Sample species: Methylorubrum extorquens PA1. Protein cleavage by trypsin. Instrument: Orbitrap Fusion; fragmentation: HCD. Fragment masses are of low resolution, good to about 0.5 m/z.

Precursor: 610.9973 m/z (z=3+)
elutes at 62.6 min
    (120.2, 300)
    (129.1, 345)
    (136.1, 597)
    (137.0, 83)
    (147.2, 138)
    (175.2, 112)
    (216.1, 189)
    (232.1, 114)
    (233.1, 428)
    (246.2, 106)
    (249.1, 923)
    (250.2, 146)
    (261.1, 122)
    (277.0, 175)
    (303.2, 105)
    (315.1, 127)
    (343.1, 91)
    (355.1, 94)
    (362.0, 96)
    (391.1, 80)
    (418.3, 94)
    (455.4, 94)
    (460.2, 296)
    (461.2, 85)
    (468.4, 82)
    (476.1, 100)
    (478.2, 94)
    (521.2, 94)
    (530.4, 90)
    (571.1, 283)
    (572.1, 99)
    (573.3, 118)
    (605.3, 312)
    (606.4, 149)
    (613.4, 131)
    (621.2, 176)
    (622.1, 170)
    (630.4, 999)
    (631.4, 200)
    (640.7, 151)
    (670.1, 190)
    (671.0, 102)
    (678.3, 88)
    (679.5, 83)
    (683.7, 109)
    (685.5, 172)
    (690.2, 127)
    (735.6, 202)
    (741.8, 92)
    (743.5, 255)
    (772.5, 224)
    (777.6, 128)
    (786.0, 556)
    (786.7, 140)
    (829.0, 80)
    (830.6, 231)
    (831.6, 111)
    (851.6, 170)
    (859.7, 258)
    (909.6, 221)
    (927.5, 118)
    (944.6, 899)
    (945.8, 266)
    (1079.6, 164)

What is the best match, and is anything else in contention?
IFTNLYGLHSPGLEAAK
Certainty: 0.99

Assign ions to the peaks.
147.2 is y1 | 418.3 is y4 | 685.5 is y7 | 772.5 is y8 | 909.6 is y9 | 455.4 is y9^2 | 1079.6 is y11 | 786.0 is y15^2 | 859.7 is y16^2 | 261.1 is b2 | 476.1 is b4 | 530.4 is b9^2 | 129.1 is y1-H2O | 233.1 is a2 | 735.6 is y14^2 or b6-NH3 | 605.3 is precursor-H2O^3 | 120.2 is immonium F | 136.1 is immonium Y